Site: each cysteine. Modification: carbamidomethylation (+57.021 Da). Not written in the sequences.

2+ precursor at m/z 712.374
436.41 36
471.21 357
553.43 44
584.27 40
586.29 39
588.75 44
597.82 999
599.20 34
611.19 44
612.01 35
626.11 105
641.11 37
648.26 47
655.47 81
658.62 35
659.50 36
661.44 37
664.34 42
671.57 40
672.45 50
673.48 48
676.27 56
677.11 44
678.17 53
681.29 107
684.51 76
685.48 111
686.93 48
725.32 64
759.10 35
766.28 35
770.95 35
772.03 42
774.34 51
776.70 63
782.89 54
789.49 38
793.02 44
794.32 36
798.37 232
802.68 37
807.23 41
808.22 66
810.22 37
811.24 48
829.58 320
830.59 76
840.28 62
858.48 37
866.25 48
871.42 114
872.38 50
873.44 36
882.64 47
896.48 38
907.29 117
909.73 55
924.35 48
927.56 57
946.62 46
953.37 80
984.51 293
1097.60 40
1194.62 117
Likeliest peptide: NDPIGEVS[Formyl]IPLNK (fairly high, 90%)
Matched intensity: 48% | Cleavages seen: 8 of 12 | Measured neutral mass: 1422.733 Da | Residues whose order the peaks leave open: G5-E6, P10-K13
Fragment ions: 471.21 = y4; 584.27 = y5; 597.82 = y11++; 626.11 = b6; 655.47 = y12++; 681.29 = y6-H2O; 725.32 = b7; 798.37 = y7; 840.28 = b8; 953.37 = b9; 984.51 = y9; 1097.60 = y10; 1194.62 = y11

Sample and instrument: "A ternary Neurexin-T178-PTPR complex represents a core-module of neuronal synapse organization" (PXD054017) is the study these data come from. Organisms in this study: Mus musculus and Rattus norvegicus. Experimental condition: material: brain membrane fraction; treatment: affinity purification with anti-TAFA2; method: Orbitrap Elite, CID top10. Enzyme used for proteolysis: trypsin. Ion dissociation was performed by CID. Expect fragment mass errors of up to 0.5 m/z.